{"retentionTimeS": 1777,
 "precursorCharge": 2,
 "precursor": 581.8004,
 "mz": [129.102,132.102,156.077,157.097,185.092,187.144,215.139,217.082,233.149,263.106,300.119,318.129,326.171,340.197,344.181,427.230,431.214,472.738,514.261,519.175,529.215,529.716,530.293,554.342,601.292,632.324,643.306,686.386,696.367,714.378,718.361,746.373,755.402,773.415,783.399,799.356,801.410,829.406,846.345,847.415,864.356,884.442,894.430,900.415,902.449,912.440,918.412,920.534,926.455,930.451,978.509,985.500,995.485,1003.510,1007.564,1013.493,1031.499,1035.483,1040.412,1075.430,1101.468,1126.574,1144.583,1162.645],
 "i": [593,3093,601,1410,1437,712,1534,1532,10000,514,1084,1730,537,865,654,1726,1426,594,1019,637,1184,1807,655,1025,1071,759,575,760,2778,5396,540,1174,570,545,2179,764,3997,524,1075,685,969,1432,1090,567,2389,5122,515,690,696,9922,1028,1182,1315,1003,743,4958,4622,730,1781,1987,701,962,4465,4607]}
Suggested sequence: SPNKSSISETL [firm]
PTMs: none
Formula: C48H83N13O20
Monoisotopic mass: 1161.5877 Da
Error: -1.3 ppm
Intensity explained: 63%
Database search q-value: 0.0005
From protein: Cell division cycle-associated protein 2 (CDCA2, Q69YH5)
Location: 470-480
Protein's organism: Homo sapiens
Measured neutral mass: 1161.586 Da
Residues whose order the peaks leave open: S1-P2, N3-K4
Labelled peaks: 132.102: y1, 157.097: a2, 185.092: b2, 215.139: y2-18, 217.082: SE internal, 233.149: y2, 300.119: SET-18 internal, 318.129: SET internal, 340.197: PNK internal, 344.181: y3-18, 427.230: b4, 431.214: y4-18, 514.261: b5, 601.292: b6, 686.386: a7, 696.367: b7-18, 714.378: b7, 718.361: y7-18, 773.415: a8, 783.399: b8-18, 801.410: b8, 912.440: b9-18, 930.451: b9, 978.509: y9, 1003.510: a10, 1013.493: b10-18, 1031.499: b10

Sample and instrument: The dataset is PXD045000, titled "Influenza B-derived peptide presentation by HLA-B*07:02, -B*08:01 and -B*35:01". The sample under study is from Homo sapiens. Recorded for this sample: strain: C1R.B*07:02; material: B-lymphoblastoid cells; genotype: transfected with HLA-B*07:02; treatment: uninfected; extract: HLA class I peptides immunopurified with W6/32 antibody; fraction: pool 2. No protease was used to prepare these peptides. Spectra were acquired on Q Exactive.